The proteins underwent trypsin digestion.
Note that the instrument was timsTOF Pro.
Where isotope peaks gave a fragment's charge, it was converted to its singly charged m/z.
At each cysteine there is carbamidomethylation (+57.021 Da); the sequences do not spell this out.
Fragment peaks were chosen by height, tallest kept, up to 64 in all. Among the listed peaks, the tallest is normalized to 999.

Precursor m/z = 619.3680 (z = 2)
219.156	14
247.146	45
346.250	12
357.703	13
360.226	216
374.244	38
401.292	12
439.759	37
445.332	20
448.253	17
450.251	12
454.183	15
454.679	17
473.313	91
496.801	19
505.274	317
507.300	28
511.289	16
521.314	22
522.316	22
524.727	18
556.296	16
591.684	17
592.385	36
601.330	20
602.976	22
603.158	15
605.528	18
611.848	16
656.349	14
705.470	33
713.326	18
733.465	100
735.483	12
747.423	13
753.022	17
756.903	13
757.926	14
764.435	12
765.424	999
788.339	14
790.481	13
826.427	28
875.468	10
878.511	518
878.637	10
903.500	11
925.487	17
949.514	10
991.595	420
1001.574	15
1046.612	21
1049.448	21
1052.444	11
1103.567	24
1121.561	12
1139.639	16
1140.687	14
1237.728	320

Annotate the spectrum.
mz,ion
448.25,y4
505.27,y5 +G
765.42,y7 +FL
878.51,y8 +I
439.76,y8^2
991.60,y9 +L
247.15,b2 +VF
360.23,b3 +L
473.31,b4 +I
733.47,b6 +FL
790.48,b7 +G
601.33,y6-NH3
705.47,a6
1237.73,prec
374.24,internal-FLI
521.31,internal-FLIF

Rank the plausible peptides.
VFLIFLGSSVR (confident, 99%)